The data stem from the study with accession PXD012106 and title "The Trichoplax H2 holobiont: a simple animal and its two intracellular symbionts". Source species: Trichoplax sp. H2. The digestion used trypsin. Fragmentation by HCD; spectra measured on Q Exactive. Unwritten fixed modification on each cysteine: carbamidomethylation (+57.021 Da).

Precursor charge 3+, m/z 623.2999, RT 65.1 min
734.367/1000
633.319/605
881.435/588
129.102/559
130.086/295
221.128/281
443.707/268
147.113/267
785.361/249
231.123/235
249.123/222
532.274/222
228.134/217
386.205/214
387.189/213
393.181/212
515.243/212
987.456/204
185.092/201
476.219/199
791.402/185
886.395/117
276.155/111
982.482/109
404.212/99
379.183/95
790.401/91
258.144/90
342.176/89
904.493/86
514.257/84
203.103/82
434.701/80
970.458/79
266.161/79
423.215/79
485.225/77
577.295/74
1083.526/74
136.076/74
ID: KHENFETTFTTQQEK - near certain
Molecular formula: C81H122N22O29
Calculated mass: 1866.8748 Da
Matched intensity: 82%
Cleavages seen: 10 of 14
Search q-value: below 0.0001
Order not shown by the fragments: K1-H2, E3-E6
Labelled peaks:
mz,ion
129.10,y1-H2O
130.09,y1-NH3
147.11,y1
185.09,int(TT-H2O)
203.10,int(TT)
221.13,int(TF-CO)
249.12,int(TF)
258.14,y2-H2O
266.16,b2
276.16,y2
386.21,y3-H2O
387.19,y3-NH3
393.18,b6++
404.21,y3
434.70,b7-H2O++
443.71,b7++
485.23,b8-H2O++
514.26,y4-H2O
515.24,y4-NH3
532.27,y4
633.32,y5
734.37,y6
785.36,b6
881.44,y7
886.40,b7
982.48,y8
987.46,b8
1083.53,y9